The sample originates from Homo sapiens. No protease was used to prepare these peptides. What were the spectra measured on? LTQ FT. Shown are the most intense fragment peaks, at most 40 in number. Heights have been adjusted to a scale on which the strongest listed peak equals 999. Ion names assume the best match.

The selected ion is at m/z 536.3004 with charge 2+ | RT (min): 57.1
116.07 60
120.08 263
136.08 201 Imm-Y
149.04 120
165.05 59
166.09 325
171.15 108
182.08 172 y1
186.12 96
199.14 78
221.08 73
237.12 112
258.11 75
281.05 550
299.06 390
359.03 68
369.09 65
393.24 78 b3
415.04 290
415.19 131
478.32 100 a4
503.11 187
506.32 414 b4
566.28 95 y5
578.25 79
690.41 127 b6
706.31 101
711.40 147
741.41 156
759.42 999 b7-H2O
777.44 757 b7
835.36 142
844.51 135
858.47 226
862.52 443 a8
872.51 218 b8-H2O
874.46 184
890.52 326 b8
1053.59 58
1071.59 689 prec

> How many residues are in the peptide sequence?
The peptide has 9 residues.

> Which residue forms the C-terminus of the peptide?
Y, that is, tyrosine.

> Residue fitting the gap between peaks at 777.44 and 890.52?
The spacing comes out at 113.08. That corresponds to leucine or isoleucine (L/I), residue mass 113.08.

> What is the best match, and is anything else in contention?
RVHLPSSIY
Confidence: 0.99
Next best: none in contention
Another precursor seems to contribute: SQQAYQEAF, charge 2, m/z 536.24; its peaks: y1 166.09, y2 237.12, b4 415.19, b5 578.25, b6 706.31, b7 835.36